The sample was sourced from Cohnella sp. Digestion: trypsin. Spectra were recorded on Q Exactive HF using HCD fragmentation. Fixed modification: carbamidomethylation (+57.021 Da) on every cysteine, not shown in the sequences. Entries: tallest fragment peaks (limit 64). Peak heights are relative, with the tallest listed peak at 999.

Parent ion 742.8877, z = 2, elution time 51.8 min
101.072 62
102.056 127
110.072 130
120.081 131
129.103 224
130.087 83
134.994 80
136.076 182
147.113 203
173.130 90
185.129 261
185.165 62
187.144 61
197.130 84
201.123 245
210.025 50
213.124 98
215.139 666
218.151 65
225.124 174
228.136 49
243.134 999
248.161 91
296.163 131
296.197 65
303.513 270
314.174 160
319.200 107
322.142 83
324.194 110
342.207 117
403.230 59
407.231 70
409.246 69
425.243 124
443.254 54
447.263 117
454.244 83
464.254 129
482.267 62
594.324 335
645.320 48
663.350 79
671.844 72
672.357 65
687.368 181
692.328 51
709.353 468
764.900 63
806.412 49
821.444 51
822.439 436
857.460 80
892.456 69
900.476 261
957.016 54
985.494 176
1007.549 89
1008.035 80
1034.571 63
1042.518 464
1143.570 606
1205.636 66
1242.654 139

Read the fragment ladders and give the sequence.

The precursor has m/z 742.8877 and charge 2+, which gives a neutral mass of 1483.761 Da.

y-ion series, C-terminus onward, starting at 19.018 (water plus a proton):
y1 147.113: +128.095 = K
y2 248.161: +101.048 = T
y3 319.200: +71.039 = A
y4 447.263: +128.063 = Q
y5 594.324: +147.061 = F
y6 709.353: +115.029 = perhaps D
y7 822.439: +113.086 = L/I
y8 985.494: +163.055 = Y
y9 1042.518: +57.024 = G
y10 1143.570: +101.052 = T
y11 1242.654: +99.084 = V
Between the last y ion and the whole peptide (MH+): 242.11 = a gap that may be E + L/I, or N + Q (this step gives no order)

The b series goes from the N-terminus, and its starting value is a proton (1.007):
b2 243.134: +242.127 = a gap that may be E + L/I, or K + N (this step gives no order)
b3 342.207: +99.073 = V
b4 443.254: +101.047 = T

Partial sequence: [242.127]VTGYL[115.029]FQATK. Read L as L or I.

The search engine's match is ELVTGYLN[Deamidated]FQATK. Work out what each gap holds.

242.127: EL, 242.127 by calculation
115.029: N[Deamidated], 115.027 by calculation
Whole peptide: calculated 1483.756 Da, measured 1483.761.

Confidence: 98%
Fragment assignments:
- 243.13: b2
- 215.14: a2
- 1143.57: y10
- 709.35: y6
- 1042.52: y9
- 822.44: y7
- 594.32: y5
- 201.12: internal VT
- 129.10: y1-18
- 147.11: y1
- 136.08: imm Y
- 985.49: y8
- 225.12: b2-18
- 1242.65: y11
- 120.08: imm F
- 102.06: a1
- 425.24: b4-18
- 447.26: y4
- 342.21: b3
- 324.19: b3-18
- 319.20: y3
- 248.16: y2
- 173.13: internal VT-28
- 322.14: internal TGY
- 130.09: y1-17
- 482.27: b5-18
- 101.07: imm Q
- 443.25: b4
- 692.33: y6-17
- 645.32: b6-18